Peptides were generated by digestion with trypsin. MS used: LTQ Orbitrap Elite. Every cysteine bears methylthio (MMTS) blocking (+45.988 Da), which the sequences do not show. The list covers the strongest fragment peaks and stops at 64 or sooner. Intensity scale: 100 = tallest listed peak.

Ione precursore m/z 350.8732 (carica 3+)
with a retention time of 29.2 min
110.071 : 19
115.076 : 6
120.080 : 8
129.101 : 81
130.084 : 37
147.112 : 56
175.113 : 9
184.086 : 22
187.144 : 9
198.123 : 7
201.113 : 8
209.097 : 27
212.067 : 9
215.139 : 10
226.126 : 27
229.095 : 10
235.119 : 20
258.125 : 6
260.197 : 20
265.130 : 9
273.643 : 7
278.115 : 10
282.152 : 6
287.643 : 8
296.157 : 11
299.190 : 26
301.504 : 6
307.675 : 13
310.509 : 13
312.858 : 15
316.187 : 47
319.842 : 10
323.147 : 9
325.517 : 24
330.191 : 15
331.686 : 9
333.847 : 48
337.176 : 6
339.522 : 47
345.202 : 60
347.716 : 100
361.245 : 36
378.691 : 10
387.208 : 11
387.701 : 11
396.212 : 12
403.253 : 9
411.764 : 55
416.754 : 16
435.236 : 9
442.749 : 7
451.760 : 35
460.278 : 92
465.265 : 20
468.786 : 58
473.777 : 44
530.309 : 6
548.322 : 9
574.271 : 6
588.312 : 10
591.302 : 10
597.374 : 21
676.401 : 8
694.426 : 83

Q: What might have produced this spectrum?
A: NNKPHVTLK (99%)

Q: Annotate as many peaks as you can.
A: y1 at 147.112, y2 at 260.197, y3 at 361.245, y5 at 597.374, y5(2+) at 299.190, y6 at 694.426, y6(2+) at 347.716, y7(2+) at 411.764, y8(2+) at 468.786, y8(3+) at 312.858, b2 at 229.095, b5 at 591.302, b5(2+) at 296.157, b7(2+) at 396.212, y1-H2O at 129.101, y1-NH3 at 130.084, y7-NH3(2+) at 403.253, b2-NH3 at 212.067, b5-NH3 at 574.271, b5-NH3(2+) at 287.643, b6-NH3(2+) at 337.176, b7-H2O(2+) at 387.208, b7-NH3(2+) at 387.701, parent-NH3(3+) at 345.202, int. TL-CO at 187.144, int. TL at 215.139, int. PH at 235.119, int. PHVT at 435.236, int. PHVTL at 548.322, H immonium at 110.071